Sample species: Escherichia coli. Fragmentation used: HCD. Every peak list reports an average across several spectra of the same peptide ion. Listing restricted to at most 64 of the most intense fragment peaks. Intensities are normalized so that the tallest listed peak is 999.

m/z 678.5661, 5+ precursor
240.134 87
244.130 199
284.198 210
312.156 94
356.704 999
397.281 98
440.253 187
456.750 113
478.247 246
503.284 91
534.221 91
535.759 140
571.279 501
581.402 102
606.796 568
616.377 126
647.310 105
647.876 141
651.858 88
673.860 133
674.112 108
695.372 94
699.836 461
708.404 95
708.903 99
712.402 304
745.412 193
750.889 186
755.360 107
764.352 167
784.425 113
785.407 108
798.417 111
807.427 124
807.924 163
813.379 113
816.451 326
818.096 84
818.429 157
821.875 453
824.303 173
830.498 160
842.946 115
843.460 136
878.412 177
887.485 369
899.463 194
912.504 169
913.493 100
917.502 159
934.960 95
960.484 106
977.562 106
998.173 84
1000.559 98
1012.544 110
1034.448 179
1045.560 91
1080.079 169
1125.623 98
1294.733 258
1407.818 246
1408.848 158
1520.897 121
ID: VALLLALAEERDIILLDEWAADQDPHFRR
Match confidence: 99%
Intensity explained: 49% | Cleavages seen: 16 of 28 | Species: Escherichia coli
Matched peaks: 712.402 = y5, 356.704 = y5++, 478.247 = y7++, 535.759 = y8++, 571.279 = y9++, 606.796 = y10++, 699.836 = y11++, 764.352 = y12++, 821.875 = y13++, 878.412 = y14++, 934.960 = y15++, 960.484 = y24+++, 998.173 = y25+++, 284.198 = b3, 397.281 = b4, 581.402 = b6, 1294.733 = b12, 647.876 = b12++, 1407.818 = b13, 1520.897 = b14, 695.372 = y5-NH3, 755.360 = y12-H2O++